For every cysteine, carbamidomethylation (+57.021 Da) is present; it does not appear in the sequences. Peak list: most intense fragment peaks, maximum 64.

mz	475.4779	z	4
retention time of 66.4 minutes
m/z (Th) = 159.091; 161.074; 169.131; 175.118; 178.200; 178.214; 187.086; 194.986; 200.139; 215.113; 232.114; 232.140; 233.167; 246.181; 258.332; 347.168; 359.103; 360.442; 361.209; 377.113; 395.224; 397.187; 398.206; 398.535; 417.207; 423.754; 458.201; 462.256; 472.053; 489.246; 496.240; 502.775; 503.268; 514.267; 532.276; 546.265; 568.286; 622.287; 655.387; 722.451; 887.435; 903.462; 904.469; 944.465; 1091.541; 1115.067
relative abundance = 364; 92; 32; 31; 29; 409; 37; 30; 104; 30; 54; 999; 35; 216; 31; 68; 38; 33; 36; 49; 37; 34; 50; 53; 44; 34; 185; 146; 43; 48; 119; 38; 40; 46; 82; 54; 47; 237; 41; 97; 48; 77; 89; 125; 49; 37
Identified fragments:
y2 +VK	246.181
y3 +D	361.209
y4 +T	462.256
y5 +C	622.287
b7	944.465
b8 +F	1091.541
b8(2+)	546.265
a2	161.074
CTD-18 internal	359.103
CTD internal	377.113
imm(W)	159.091
Likeliest peptide: GMK(+114.04)DRLEFWCTDVK
Est. probability: 0.90
Modifications: a diglycine remnant of ubiquitin on K3; Molecular formula: C82H127N23O25S2; Monoisotopic mass: 1897.8815 Da; Error: +0.5 ppm; Share of listed intensity explained: 30%; Backbone bonds with an ion: 6 of 13; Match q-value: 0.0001; Source protein: 26S proteasome non-ATPase regulatory subunit 13 (PSMD13, Q9UNM6); Location: 348-361; Organism: Homo sapiens; Neutral mass: 1897.882 Da; Order taken from the database: G1-E7, V13-K14

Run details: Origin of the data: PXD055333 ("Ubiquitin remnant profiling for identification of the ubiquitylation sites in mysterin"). The sample under study is from Homo sapiens. Recorded for this sample: strain: HEK293T; material: cells; genotype: mysterin RING finger mutant (H4014N) overexpression; extract: K-ε-GG ubiquitin remnant peptide enrichment. Cleaved with trypsin. Spectra were recorded on Orbitrap Fusion Lumos using HCD fragmentation.